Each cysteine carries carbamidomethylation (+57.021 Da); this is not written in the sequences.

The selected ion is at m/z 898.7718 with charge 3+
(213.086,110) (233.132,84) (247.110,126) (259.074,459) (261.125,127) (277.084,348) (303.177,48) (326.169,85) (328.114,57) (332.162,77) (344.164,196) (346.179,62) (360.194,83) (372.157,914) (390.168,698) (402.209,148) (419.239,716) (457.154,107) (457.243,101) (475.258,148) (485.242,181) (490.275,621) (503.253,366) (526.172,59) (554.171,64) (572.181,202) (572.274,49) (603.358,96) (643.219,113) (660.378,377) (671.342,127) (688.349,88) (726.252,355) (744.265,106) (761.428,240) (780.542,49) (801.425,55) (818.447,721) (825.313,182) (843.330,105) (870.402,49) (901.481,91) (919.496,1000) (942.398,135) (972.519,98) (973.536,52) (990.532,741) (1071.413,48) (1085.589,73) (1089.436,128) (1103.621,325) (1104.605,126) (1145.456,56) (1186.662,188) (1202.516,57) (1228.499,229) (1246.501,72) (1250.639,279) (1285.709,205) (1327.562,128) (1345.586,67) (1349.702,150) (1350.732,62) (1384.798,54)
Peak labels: 419.239 y3 +PFR; 490.275 y4 +A; 603.358 y5 +I; 660.378 y6 +G; 761.428 y7 +T; 818.447 y8 +G; 919.496 y9 +T; 990.532 y10 +A; 1103.621 y11 +L; 1250.639 y12 +M[Oxidation]; 1349.702 y13 +V; 277.084 b2 +EM[Oxidation]; 390.168 b3 +L; 503.253 b4 +L; 1145.456 b10; 1246.501 b11 +T; 1345.586 b12 +V; 402.209 y3-NH3; 801.425 y8-NH3; 901.481 y9-H2O; 972.519 y10-H2O; 1384.798 y14-CH4SO; 213.086 b2-CH4SO; 259.074 b2-H2O; 326.169 b3-CH4SO; 372.157 b3-H2O; 485.242 b4-H2O; 1228.499 b11-H2O; 1327.562 b12-H2O; 475.258 a4; 233.132 internal M[Oxidation]L-CO; 247.110 internal VM[Oxidation]; 261.125 internal M[Oxidation]L; 328.114 internal PDD; 332.162 internal M[Oxidation]LA; 346.179 internal VVM[Oxidation]; 360.194 internal VM[Oxidation]L; 457.154 internal PDDE; 572.181 internal PDDED; 643.219 internal PDDEDA
Possible sequences:
  EM[Oxidation]LLPDDEDATVVM[Oxidation]LATGTGIAPFR (0.99)
PTMs: oxidation on M2 and oxidation on M14
Precursor mass error: +0.3 ppm
Bonds covered: 16 of 24
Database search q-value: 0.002
Measured neutral mass: 2693.294 Da
Residues whose order the peaks leave open: E1-M2, P5-A10, P23-R25

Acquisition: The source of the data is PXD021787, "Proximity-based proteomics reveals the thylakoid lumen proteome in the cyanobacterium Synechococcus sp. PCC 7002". Organisms in this study: Synechococcus sp. and Picosynechococcus sp. PCC 7002. APEX2 proximity labelling was used to map the thylakoid lumen proteome of the cyanobacterium Synechococcus sp. PCC 7002. Biotinylated proteins from cells expressing lumen-targeted PsbU-APEX2 were compared with those from cells expressing cytoplasmic GFP-APEX2 (two independent samples each) by label-free proteomics. Sample details: strain: PCC 7002; material: cells; medium: A+ medium, 37 °C, continuous light; treatment: biotin-phenol 2.5 mM 30 min then H2O2 10 mM 1 min (APEX2 labelling); extract: streptavidin enrichment of biotinylated proteins, on-bead trypsin digest. The digest was prepared with trypsin. Acquisition instrument: Q Exactive HF-X. Fragment m/z values are singly charged equivalents where a charge could be assigned, and as recorded otherwise.